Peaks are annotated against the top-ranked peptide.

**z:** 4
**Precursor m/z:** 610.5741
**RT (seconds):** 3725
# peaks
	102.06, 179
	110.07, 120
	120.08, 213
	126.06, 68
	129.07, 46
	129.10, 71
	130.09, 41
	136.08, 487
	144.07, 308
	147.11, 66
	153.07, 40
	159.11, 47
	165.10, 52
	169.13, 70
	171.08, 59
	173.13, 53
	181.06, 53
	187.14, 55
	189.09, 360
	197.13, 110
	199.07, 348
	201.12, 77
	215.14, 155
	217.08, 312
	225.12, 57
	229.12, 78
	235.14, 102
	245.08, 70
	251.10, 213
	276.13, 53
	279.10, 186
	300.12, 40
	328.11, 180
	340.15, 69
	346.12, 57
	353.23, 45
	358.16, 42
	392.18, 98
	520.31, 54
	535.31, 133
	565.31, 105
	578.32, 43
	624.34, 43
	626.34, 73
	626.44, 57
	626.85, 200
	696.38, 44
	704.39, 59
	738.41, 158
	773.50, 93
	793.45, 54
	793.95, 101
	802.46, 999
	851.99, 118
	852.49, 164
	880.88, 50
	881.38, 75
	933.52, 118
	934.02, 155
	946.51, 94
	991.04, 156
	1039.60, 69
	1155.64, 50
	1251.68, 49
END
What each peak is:
802.46	y13++
136.08	imm(Y)
189.09	a2+
199.07	b2-H2O+
217.08	b2+
120.08	imm(F)
251.10	internal DY-CO
279.10	internal DY
328.11	b3-H2O+
102.06	imm(E)
852.49	y14++ M+1
991.04	y16++
934.02	y15++ M+1
535.31	y13+++
110.07	imm(H)
933.52	y15++
851.99	y14++
197.13	internal VP
565.31	internal PVRPD
793.95	y13-NH3++
392.18	internal LDY
773.50	y6+
229.12	internal LD
201.12	internal LD-CO
626.34	y10++
129.10	y1-H2O+
245.08	internal DE
169.13	internal VP-CO
340.15	internal ELD-H2O
1039.60	y8+
147.11	y1+
346.12	b3+
626.44	y5+
520.31	y8++
793.45	y13-H2O++
1251.68	y10+
353.23	internal PVR
358.16	internal ELD
130.09	y1-NH3+
First choice: DTELDYVPVRPDEHFIRPIK
Match confidence: 99%
Intensity explained: 75%; Backbone bonds with an ion: 11 of 19; Observed mass: 2438.267 Da

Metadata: The sample was taken from Drosophila melanogaster. Protease for the digest: trypsin. MS2 spectra: HCD, acquired on Q Exactive.